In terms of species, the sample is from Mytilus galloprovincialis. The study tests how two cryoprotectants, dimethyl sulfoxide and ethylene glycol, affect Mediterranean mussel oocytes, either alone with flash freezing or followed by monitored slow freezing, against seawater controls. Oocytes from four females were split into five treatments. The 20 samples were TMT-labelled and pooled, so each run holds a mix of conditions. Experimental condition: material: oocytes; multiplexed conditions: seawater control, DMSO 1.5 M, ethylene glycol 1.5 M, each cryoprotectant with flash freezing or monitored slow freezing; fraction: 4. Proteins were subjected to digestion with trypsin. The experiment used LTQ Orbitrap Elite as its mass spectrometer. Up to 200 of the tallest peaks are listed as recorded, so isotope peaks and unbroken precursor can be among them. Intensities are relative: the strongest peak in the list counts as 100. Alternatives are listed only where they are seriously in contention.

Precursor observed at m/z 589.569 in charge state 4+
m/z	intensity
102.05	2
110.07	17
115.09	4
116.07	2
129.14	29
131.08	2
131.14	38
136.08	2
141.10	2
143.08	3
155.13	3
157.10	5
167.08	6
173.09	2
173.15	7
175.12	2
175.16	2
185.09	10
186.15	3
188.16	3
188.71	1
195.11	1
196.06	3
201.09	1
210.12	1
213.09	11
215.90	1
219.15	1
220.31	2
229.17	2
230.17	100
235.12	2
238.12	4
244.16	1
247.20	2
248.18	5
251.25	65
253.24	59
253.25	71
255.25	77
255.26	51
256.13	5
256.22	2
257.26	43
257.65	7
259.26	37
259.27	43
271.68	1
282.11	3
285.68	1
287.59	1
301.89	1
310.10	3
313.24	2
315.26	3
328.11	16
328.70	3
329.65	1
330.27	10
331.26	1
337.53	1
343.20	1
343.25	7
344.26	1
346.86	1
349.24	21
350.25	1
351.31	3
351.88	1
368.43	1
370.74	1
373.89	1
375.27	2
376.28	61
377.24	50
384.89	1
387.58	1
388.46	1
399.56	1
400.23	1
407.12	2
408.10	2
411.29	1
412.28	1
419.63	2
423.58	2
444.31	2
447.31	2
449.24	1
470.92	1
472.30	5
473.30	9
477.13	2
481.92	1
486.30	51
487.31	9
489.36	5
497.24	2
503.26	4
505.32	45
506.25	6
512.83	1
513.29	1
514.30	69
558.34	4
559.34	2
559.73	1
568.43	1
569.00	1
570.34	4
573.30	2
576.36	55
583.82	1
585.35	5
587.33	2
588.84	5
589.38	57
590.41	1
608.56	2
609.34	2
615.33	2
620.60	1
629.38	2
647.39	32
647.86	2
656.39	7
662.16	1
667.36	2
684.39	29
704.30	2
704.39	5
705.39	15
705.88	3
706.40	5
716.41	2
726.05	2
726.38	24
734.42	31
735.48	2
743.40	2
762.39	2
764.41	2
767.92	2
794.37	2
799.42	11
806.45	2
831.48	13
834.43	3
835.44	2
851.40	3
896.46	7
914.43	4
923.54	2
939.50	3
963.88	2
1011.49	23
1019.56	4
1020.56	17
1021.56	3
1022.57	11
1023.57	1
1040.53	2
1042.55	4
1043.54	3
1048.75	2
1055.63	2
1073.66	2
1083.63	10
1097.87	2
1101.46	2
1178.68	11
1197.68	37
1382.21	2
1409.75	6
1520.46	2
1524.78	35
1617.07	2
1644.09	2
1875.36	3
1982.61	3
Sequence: [+229.1629]-FHPDK[+229.1629]NPDDPSAAEK[+229.1629] (99%)
PTMs: a TMT 6/10/11-plex tag on the N-terminus, a TMT 6/10/11-plex tag on K5 and a TMT 6/10/11-plex tag on K15
Elemental formula: C96[13C]12H166N23[15N]3O32
Theoretical neutral mass: 2354.2475 Da
Share of listed intensity explained: 47%
Backbone bonds with an ion: 13 of 14
Taxon: Mytilus galloprovincialis
Peak assignments: Imm-E 102.05; Imm-H 110.07; tag reporter 129.14; tag reporter 131.14; whole tag 230.17; internal PSA-H2O 238.12; y2-H2O²⁺ 244.16; internal PSA 256.13; b2²⁺ 257.65; internal PDD 328.11; a1 349.24; a1 13C 350.25; y1 376.28; b1 377.24; a2 486.30; y2-H2O 487.31; y2 505.32; b2 514.30; y3-H2O 558.34; y3-H2O 13C 559.34; internal PDK[+229.1629] 570.34; y3 576.36; internal DK[+229.1629]N 587.33; y4-H2O 629.38; y4 647.39; b7²⁺ 647.86; internal PDK[+229.1629]N 684.39; y5-H2O 716.41; b4 726.38; y5 734.42; y11-H2O²⁺ 806.45; y6 831.48; b5 1083.63; b6 1197.68; b8 1409.75; b9 1524.78